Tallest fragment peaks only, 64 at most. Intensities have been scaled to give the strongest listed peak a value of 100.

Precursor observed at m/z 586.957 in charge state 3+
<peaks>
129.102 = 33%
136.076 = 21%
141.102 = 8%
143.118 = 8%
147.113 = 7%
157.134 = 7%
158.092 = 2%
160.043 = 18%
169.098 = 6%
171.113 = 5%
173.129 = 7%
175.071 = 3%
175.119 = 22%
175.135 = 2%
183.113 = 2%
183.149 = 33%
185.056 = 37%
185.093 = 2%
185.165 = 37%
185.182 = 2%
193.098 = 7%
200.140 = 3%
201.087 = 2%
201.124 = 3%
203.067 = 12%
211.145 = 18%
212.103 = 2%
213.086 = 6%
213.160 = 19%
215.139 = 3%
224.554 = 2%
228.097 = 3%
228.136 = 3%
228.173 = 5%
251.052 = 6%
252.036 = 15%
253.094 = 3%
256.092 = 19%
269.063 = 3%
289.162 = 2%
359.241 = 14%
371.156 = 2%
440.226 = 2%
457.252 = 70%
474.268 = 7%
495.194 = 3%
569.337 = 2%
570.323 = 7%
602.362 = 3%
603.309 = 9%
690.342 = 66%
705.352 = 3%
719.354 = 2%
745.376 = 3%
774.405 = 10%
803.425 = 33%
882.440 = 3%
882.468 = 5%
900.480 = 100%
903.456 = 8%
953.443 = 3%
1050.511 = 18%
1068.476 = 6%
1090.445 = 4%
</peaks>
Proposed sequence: VLVAGNHDAYFDPNAR
Confidence: 0.90
Runners-up: nothing close
PTMs: none
Theoretical neutral mass: 1757.8485 Da
Backbone bonds with an ion: 6 of 15
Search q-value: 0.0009
Protein match: Calcineurin-like phosphoesterase domain-containing protein (BJF96_g180, A0A2J8CJP5)
Position in protein: 110-125
Taxon: Verticillium dahliae
Order not fixed by the main ion series: V1-L2, V3-H7, A9-Y10, F11-D12, P13-A15
Peak identities: 175.119 y1 +R; 457.252 y4 +PNA; 719.354 y6 +FD; 953.443 y8 +AY; 1068.476 y9 +D; 213.160 b2 +VL; 158.092 y1-NH3; 440.226 y4-NH3; 185.165 a2; 228.136 VAG internal; 136.076 immonium Y

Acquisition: The biological source of the sample is Verticillium dahliae JR2. Proteins were digested with trypsin. The data come from Q Exactive HF. Multiply charged fragments may be listed at their singly charged m/z, since the data were charge-deconvoluted.